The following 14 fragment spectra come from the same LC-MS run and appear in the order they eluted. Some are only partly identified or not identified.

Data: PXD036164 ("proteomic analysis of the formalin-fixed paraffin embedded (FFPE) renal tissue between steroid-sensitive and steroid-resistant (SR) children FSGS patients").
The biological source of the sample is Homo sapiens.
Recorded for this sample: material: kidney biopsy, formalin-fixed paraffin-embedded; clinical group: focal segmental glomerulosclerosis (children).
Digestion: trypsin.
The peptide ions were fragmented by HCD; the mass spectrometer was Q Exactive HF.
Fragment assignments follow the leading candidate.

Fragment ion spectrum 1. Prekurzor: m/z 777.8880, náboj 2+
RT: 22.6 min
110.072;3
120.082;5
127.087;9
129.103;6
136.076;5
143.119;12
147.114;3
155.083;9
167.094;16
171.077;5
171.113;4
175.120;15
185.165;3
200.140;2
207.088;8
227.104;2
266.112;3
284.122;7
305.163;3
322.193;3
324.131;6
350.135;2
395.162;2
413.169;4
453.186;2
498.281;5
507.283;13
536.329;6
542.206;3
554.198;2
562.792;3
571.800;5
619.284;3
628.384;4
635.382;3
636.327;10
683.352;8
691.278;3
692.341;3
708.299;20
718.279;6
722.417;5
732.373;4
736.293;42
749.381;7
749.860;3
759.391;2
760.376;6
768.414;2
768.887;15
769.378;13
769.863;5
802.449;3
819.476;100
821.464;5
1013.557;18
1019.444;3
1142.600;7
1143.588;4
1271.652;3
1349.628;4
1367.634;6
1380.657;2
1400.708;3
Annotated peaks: y1 +R 175.120, y2 +F 322.193, y4 +TL 536.329, y5 +V 635.382, y6 +S 722.417, y7 +P 819.476, y8 +H(+57.02) 1013.557, y8²⁺ 507.283, y9 +E 1142.600, y9²⁺ 571.800, y10 +E 1271.652, y10²⁺ 636.327, y11 +E 1400.708, y12²⁺ +P 749.381, b2 +GP 155.083, b3 +E 284.122, b4 +E 413.169, b5 +E 542.206, b6 +H(+57.02) 736.293, b9 +PSV 1019.444, b12 +TLF 1380.657, y2-NH3 305.163, y7-NH3 802.449, y8-H2O²⁺ 498.281, y9-H2O²⁺ 562.792, y11-NH3²⁺ 692.341, b3-H2O 266.112, b4-H2O 395.162, b6-H2O 718.279, a2 127.087, a6 708.299, precursor-H2O²⁺ 768.887, precursor-NH3²⁺ 769.378, int PE 227.104, int EH(+57.02) 324.131, immonium H 110.072, immonium F 120.082
Top hit: GPEEEH(+57.02)PSVTLFR (moderate)

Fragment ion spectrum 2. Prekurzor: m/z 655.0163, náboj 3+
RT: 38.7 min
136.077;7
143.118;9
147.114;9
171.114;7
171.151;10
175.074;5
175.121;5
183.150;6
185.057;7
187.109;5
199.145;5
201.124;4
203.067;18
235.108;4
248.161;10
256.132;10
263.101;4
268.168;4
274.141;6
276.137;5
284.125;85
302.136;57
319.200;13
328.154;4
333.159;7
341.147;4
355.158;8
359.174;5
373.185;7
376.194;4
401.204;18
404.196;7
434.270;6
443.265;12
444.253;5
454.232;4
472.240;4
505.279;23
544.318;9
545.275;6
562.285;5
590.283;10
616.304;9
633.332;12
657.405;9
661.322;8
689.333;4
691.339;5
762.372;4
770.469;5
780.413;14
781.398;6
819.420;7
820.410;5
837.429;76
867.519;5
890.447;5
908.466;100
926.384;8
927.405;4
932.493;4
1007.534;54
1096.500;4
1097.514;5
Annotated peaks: y1 +K 147.114, y4 +PQA 443.265, y5 +T 544.318, y6 +I 657.405, y7 +L 770.469, y8 +P 867.519, y8²⁺ 434.270, y19²⁺ 932.493, b10 926.384, b12 +LG 1096.500, y2-NH3 201.124, a2 187.109
Top hit: VN(+0.98)AGDQPGADLGPLITPQAK (low)

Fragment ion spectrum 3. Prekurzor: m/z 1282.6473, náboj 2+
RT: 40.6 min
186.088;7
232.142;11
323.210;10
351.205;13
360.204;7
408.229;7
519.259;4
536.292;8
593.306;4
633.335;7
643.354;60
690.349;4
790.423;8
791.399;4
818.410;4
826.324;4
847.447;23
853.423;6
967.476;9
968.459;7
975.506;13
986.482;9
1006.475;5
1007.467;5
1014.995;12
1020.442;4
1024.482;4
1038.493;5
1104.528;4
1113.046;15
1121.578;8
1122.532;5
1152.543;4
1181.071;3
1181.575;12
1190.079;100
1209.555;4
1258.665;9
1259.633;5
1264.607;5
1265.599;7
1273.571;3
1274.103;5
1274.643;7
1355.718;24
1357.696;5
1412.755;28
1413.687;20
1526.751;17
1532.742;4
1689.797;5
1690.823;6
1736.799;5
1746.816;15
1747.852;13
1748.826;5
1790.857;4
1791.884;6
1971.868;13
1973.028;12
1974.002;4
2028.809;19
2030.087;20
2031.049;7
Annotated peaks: y2 +GR 232.142, y3 +Q 360.204, y6 +P(+15.99)GL 643.354, y7 +F 790.423, y8 +G 847.447, y9 +Q 975.506, y12 +P(+15.99)GL 1258.665, y13 +P 1355.718, y14 +G 1412.755, y15 +N 1526.751, y19²⁺ 986.482, y20²⁺ +G 1014.995, y22²⁺ +PV 1113.046, y24²⁺ +PG 1190.079, b2 +GQ 186.088, b6 536.292, b7 +G 593.306, b8 +P 690.349, b9 +Q 818.410, b11 +GY 1038.493, b12 +N 1152.543, b13 +G 1209.555, y20-NH3²⁺ 1006.475, y22-NH3²⁺ 1104.528, y24-NH3²⁺ 1181.575, b6-NH3 519.259, precursor-NH3²⁺ 1274.103, int PGPV 351.205, int PGPVG 408.229
Top hit: GQPGPVGPQGYNGPP(+15.99)GLQGFP(+15.99)GLQGR (moderate)

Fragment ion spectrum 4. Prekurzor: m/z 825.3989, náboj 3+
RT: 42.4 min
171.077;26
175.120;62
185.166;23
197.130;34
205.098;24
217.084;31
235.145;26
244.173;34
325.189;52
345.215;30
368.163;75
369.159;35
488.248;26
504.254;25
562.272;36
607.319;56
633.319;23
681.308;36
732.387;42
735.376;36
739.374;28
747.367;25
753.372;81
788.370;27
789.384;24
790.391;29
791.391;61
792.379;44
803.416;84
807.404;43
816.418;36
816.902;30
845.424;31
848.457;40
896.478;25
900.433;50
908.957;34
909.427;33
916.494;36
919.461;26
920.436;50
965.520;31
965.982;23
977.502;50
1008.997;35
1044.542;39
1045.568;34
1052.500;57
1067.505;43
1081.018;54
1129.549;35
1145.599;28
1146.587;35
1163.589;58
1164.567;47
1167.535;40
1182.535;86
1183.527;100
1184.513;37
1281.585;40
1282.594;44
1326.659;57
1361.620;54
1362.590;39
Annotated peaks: y1 +R 175.120, y4 +YHS 562.272, y6 +VE 790.391, y8 +FD 1052.500, y9 +D 1167.535, y10²⁺ +H(+57.02) 681.308, y12²⁺ +TI 788.370, y16²⁺ 1008.997, y18²⁺ +GS 1081.018, y19²⁺ +P 1129.549, y19³⁺ 753.372, b2 +TD 217.084, y14-NH3²⁺ 900.433
Top hit: TDPGSSIQLTIH(+57.02)DFDVEYHSR (very low)

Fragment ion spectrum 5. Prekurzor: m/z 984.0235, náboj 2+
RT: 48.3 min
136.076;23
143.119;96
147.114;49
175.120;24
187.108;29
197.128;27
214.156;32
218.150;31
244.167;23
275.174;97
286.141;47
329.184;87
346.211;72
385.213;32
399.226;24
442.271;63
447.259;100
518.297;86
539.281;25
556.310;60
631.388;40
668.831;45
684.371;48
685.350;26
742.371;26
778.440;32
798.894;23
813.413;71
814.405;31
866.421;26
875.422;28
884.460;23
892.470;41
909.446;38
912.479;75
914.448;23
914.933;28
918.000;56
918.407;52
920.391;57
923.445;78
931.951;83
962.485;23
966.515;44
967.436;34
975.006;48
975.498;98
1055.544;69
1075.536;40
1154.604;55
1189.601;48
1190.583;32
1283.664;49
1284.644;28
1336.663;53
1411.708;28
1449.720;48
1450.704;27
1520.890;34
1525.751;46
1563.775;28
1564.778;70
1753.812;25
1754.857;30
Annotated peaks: y1 +K 147.114, y2 +A 218.150, y3 +G 275.174, y4 +A 346.211, y5 +T 447.259, y6 +A 518.297, y7 +L 631.388, y8 +F 778.440, y10 +YN 1055.544, y11 +V 1154.604, y12 +E 1283.664, y13 +Q 1411.708, y14 +N 1525.751, b2 +AK(+14.02) 214.156, b3 +D 329.184, b4 +I 442.271, b5 +N 556.310, b6 +Q 684.371, b7 +E 813.413, b8 +V 912.479, b9 +Y 1075.536, b10 +N 1189.601, b11 +F 1336.663, b11²⁺ 668.831, b12 +L 1449.720, b2-NH3 197.128, b5-NH3 539.281, precursor-H2O²⁺ 975.006, precursor-NH3²⁺ 975.498, immonium Y 136.076
Top hit: AK(+14.02)DINQEVYNFLATAGAK (high)
Molecular formula: C88H139N23O28

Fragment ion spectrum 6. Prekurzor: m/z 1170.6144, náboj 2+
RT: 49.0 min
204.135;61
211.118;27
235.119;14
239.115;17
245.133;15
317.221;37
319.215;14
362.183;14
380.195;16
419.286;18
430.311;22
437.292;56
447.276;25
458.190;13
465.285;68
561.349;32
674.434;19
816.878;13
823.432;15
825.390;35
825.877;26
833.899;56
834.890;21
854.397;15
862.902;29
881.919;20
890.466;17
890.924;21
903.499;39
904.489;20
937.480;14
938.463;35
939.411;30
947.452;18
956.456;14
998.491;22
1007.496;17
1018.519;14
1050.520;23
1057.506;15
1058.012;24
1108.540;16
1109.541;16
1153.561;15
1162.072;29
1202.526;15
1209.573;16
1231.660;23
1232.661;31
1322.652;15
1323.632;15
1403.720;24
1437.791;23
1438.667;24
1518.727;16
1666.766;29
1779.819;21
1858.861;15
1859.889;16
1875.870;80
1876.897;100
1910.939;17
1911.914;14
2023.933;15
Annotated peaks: none made
Top hit: not identified

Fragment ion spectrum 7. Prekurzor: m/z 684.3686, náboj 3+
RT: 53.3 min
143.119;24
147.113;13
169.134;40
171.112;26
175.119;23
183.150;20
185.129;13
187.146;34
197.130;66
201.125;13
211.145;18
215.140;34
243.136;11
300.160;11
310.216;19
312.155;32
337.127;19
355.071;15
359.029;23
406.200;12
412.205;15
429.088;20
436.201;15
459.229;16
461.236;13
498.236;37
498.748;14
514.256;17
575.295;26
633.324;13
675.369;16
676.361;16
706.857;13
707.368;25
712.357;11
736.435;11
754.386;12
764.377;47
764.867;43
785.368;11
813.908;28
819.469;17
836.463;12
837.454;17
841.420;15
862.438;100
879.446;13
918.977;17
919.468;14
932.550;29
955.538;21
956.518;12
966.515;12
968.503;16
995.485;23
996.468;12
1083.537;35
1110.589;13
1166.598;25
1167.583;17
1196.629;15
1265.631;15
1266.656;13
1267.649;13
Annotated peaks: none made
Top hit: no confident match

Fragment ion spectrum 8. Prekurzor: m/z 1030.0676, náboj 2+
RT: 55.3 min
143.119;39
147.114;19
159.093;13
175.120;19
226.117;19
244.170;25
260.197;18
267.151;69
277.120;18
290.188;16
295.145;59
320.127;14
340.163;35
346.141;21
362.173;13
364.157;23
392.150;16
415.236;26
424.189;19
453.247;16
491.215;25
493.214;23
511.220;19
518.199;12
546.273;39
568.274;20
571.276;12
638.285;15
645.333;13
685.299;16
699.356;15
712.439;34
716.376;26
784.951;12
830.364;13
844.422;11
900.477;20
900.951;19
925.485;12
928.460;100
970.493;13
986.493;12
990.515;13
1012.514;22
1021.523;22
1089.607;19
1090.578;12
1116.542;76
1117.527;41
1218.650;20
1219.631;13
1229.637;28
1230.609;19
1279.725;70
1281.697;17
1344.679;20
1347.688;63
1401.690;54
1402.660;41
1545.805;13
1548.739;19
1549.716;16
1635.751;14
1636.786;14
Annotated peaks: y1 +K 147.114, y2 +I 260.197, y6 712.439, y11 1279.725, y13²⁺ +FK(+14.02) 784.951, b3 +VFD 362.173, b4 +E 491.215, b5 +F 638.285, b9 1089.607, b10 +E 1218.650, b11 +E 1347.688, b15²⁺ 900.477, int PQN 340.163, int FDE 392.150, int PQNL 453.247
Top hit: VFDEFK(+14.02)PLVEEPQNLIK (high)
Molecular formula: C97H151N21O28

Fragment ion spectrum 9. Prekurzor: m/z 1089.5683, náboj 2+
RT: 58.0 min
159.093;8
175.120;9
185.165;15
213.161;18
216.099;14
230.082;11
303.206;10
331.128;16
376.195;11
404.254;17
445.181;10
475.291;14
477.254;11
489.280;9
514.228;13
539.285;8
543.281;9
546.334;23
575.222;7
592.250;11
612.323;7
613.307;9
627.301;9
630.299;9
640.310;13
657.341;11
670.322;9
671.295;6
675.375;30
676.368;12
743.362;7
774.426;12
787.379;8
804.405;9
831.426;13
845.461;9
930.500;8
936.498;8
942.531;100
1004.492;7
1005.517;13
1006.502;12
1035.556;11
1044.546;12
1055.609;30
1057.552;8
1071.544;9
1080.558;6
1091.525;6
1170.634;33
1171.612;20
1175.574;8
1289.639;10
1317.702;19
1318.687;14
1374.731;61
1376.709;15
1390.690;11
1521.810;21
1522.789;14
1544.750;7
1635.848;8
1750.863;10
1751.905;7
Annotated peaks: y2 +K(+27.99)K 303.206, y3 +T 404.254, y4 +A 475.291, y5 +A 546.334, y6 +E 675.375, y7 +V 774.426, y8 +A 845.461, y9 +P 942.531, y10 +L 1055.609, y11 +D 1170.634, y12 +F 1317.702, y13 +G 1374.731, y14 +F 1521.810, y15 +N 1635.848, y16 +D 1750.863, b2 +LV 213.161, b5 +SQD 543.281, b7 +NF 804.405, b6-NH3 640.310, b7-NH3 787.379, a2 185.165, precursor-H2O²⁺ 1080.558, int SQ 216.099, int SQD 331.128, int PAVEAA 539.285
Top hit: LVSQDNFGFDLPAVEAATK(+27.99)K (high)
Molecular formula: C98H152N24O32

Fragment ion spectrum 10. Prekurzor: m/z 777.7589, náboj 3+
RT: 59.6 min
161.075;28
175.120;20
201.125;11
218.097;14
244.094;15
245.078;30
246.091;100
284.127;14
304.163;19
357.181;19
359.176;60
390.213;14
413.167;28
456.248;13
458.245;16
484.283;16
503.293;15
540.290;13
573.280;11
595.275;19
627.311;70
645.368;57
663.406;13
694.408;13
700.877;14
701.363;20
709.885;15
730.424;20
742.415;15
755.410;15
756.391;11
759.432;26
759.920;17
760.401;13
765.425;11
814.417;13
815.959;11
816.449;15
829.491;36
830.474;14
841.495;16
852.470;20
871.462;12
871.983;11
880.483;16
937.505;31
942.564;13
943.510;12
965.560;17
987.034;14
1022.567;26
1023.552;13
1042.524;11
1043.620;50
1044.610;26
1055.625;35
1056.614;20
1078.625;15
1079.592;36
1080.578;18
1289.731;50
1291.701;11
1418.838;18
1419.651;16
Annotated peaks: y1 +R 175.120, y2 +E 304.163, y5 +PPE 627.311, y6 +K 755.410, y9 +PGL 1022.567, y10 +G 1079.592, y10²⁺ 540.290, y12 +PL 1289.731, y12²⁺ 645.368, y13²⁺ +E 709.885, y14²⁺ +V 759.432, y15²⁺ +L 815.959, y17²⁺ +DQ 937.505, y18²⁺ +V 987.034, b2 +(+57.02)-MG 246.091, b3 +L 359.176, b4 +V 458.245, b5 +D 573.280, b7 +QL 814.417, b9 +VE 1042.524, y13-H2O²⁺ 700.877, y13-NH3²⁺ 701.363, a1 161.075, a2 218.097, int DQ 244.094, int LVDQ 456.248
Top hit: (+57.02)-MGLVDQLVEPLGPGLKPPEER (moderate)

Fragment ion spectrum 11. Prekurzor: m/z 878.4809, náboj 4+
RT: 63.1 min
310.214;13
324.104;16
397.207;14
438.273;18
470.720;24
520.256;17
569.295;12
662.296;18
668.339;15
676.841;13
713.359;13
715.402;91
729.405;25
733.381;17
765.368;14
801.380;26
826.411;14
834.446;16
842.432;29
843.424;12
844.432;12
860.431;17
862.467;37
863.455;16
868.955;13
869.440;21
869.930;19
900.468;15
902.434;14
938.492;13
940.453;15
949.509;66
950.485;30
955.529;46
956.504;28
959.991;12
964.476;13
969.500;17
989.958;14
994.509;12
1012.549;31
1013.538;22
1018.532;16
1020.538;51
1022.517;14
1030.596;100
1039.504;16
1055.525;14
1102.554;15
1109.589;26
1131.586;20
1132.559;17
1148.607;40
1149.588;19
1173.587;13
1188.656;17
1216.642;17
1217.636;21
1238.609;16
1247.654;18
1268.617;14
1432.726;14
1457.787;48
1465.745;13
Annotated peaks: y7 715.402, y8 +F 862.467, y9 +S 949.509, y10 +A 1020.538, y11 +Q 1148.607, y12 +V 1247.654, y14 +PL 1457.787, y14²⁺ 729.405, b7 842.432, b8 +I 955.529, b9 +G 1012.549, b10 +P 1109.589, b13²⁺ +EGG 676.841, b14 +I 1465.745, b14²⁺ 733.381, y11-NH3 1131.586, b8-NH3 938.492, b13-NH3²⁺ 668.339, b19-NH3²⁺ 969.500, b20-H2O²⁺ 1018.532, int VPL 310.214, int IGPE 397.207, int PLVQ 438.273, int PEGALT 569.295
Top hit: IK(+14.02)QESNQIGPEGGILSSTTVPLVQASFPEGALTK (very low) / IKQE(+14.02)SNQIGPEGGILSSTTVPLVQASFPEGALTK (very low)
These differ only in where the modification sits.

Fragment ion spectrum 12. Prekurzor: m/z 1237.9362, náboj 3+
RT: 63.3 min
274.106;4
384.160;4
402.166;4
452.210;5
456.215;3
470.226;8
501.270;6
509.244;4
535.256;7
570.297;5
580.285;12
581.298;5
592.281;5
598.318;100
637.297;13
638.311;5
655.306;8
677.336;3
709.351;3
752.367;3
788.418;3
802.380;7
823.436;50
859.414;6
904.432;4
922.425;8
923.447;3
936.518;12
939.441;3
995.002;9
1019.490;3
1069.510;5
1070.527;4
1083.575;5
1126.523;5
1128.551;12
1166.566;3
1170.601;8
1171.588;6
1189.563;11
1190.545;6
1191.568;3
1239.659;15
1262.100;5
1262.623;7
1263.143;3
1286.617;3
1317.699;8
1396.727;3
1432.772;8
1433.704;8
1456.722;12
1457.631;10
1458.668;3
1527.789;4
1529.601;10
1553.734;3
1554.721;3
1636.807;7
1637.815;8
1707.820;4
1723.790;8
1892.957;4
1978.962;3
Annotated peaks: y4 501.270, y5 +P 598.318, y7 +PQ 823.436, y8 +L 936.518, y9 +F 1083.575, y10 +S 1170.601, y11 +F 1317.699, y14 +GFD 1636.807, y15 +A 1707.820, y18²⁺ +PPS 995.002, y21²⁺ +PP(+15.99)G 1128.551, y24²⁺ +PP(+15.99)G 1262.100, b3 +TGD 274.106, b5 +AG 402.166, b8 +PVG 655.306, b9 +P 752.367, b11 +P(+15.99)G 922.425, b12 +P 1019.490, b14 +P(+15.99)G 1189.563, b15 +P 1286.617, b18 +P(+15.99)GP 1553.734, b20 +P(+15.99)G 1723.790, y5-NH3 581.298, y6-NH3 709.351, b5-H2O 384.160, b7-H2O 580.285, b8-H2O 637.297, b11-H2O 904.432, int PP(+15.99)GPP(+15.99)G 535.256, y14+i 1637.815
Top hit: TGDAGPVGPP(+15.99)GPP(+15.99)GPP(+15.99)GPP(+15.99)GPPSAGFDFSFLPQPPQEK (moderate)

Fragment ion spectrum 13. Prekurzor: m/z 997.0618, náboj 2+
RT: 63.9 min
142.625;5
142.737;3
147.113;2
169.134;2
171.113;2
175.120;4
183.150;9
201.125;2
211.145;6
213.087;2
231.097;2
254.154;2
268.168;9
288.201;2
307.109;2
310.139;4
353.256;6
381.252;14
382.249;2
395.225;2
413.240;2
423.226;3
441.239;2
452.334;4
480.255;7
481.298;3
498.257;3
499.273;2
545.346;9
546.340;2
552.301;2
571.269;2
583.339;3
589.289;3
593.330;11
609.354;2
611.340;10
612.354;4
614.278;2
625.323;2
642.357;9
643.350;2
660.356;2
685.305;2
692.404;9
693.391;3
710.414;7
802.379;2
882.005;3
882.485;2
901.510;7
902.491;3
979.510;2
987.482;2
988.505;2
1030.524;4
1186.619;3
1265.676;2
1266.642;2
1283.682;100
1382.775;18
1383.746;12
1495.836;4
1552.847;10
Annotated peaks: y1 +R 175.120, y2 +L 288.201, y5 +LSG 545.346, y6 +D 660.356, y9 +GAL 901.510, y11 +K(+27.99)E 1186.619, y12 +P 1283.682, y12²⁺ 642.357, y13 +V 1382.775, y14 +L 1495.836, y15 +G 1552.847, y17²⁺ +PI 882.005, b2 +ET 231.097, b4 +PI 441.239, b5 +G 498.257, b6 +L 611.340, b7 +V 710.414, y6-NH3 643.350, y12-H2O 1265.676, b2-H2O 213.087, b3-H2O 310.139, b4-H2O 423.226, b6-H2O 593.330, b7-H2O 692.404, a4 413.240, int IG 171.113, int PI-CO 183.150, int LS 201.125, int PI 211.145, int PIG 268.168, int PIGL 381.252
Top hit: ETPIGLVPK(+27.99)EGALDLSGLR (high)
Molecular formula: C88H149N23O29

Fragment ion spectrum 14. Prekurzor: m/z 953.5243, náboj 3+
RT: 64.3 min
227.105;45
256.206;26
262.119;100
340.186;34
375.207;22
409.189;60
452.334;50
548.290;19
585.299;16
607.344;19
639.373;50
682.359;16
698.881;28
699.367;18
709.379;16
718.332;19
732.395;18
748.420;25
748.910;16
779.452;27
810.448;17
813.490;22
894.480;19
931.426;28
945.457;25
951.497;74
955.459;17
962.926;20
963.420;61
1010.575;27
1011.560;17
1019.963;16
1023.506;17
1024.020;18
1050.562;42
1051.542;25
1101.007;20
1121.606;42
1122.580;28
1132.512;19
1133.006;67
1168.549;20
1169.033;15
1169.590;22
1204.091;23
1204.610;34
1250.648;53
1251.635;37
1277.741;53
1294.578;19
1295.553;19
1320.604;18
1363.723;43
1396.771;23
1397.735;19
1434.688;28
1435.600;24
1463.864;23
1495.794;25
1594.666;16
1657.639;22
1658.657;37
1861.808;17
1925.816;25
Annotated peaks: y7 779.452, y8 +D 894.480, y9 +G 951.497, y10 +V 1050.562, y11 +A 1121.606, y12 +E 1250.648, y13 +I 1363.723, y13²⁺ 682.359, y24²⁺ 1204.091, b4 452.334, b7 +PYT 813.490, b14 1396.771, b14²⁺ 698.881, b15 +V 1495.794, b15²⁺ 748.420, y25-H2O²⁺ 1251.635
Top hit: KPLLPYTPGSDVAGVIEAVGDNASAFK(+14.02)K (very low)